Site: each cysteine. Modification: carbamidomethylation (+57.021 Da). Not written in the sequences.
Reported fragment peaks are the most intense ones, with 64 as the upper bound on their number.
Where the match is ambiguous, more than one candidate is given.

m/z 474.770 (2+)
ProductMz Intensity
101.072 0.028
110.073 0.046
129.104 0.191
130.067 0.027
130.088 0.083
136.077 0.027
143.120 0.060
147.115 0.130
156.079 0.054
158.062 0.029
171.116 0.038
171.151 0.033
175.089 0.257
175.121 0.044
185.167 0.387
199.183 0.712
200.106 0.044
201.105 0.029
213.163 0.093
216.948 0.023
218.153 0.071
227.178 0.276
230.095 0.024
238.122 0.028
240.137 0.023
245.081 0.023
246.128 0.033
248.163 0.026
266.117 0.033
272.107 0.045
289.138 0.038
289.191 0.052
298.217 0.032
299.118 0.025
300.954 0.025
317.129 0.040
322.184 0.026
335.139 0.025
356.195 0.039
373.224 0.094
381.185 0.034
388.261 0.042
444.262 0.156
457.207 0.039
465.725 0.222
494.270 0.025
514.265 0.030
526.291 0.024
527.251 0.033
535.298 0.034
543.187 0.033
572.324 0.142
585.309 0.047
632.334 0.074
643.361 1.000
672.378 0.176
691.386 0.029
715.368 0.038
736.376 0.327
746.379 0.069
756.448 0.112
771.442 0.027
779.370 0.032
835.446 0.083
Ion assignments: immonium Q = 101.072 | y(1)-H2O = 129.104 | y(1)-NH3 = 130.088 | y(1) = 147.115 | a(2) = 185.167 | b(2) = 213.163 | y(3) = 381.185 | y(4) = 494.270 | y(7)-CH4SO = 672.378 | y(7) = 736.376 | y(8)-CH4SO = 771.442 | y(8) = 835.446
Candidate sequences:
1. IVGGQLM(ox)SK | fairly high, 85%
2. IVGGQIM(ox)SK | very low, 10%
The sequence fits with Ile and with Leu.
Mods: oxidation on M7
Chemical formula: C40H73N11O13S
Monoisotopic mass: 947.5110 Da
Bond coverage: 5 of 8
Observed mass: 947.525 Da

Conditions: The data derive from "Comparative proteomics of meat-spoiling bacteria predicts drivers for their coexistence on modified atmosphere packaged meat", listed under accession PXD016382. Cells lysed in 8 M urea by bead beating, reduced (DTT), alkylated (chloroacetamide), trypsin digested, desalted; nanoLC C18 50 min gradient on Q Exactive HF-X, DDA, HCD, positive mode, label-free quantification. Recorded for this sample: material: bacterial cells; medium: meat simulation medium; time: exponential growth phase. The digesting enzyme was trypsin. Tandem mass spectra were obtained on Q Exactive HF-X by means of HCD fragmentation.